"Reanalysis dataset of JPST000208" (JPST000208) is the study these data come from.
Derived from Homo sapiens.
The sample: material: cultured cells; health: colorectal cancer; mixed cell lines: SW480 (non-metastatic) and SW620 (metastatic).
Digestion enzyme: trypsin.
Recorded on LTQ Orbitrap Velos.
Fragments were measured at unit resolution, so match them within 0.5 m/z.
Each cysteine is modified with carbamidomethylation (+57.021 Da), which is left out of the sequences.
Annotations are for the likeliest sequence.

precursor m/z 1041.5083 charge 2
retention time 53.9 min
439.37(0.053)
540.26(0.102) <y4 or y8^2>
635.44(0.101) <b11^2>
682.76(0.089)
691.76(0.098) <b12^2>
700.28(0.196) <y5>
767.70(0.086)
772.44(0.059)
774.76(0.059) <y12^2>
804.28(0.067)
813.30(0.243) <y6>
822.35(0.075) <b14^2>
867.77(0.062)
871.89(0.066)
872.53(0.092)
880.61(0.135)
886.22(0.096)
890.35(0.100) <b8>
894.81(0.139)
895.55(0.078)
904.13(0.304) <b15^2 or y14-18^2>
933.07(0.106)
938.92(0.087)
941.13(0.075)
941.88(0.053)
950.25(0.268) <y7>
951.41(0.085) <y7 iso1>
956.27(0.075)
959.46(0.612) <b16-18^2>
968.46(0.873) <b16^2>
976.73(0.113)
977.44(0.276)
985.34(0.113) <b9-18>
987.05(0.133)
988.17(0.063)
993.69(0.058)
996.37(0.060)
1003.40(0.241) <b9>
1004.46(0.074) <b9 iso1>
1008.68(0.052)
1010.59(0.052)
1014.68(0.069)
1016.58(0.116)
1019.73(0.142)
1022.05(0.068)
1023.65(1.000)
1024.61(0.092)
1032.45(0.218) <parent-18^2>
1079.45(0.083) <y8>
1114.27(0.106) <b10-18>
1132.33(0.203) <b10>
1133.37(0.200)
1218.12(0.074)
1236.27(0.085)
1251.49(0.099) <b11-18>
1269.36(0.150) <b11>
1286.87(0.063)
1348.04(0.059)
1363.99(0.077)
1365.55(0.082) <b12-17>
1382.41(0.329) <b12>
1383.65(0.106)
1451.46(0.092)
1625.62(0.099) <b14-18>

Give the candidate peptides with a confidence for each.
EAGLYREALEHLCTYEK (almost certain, 99%)

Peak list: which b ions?
b8, b9, b10, b11, b12, b14 and b16.

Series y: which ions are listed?
y5, y6, y7, y8 and y12.

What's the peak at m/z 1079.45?
m/z 1079.45 = y8; the last 8 residues (EHLCTYEK), charge 1+.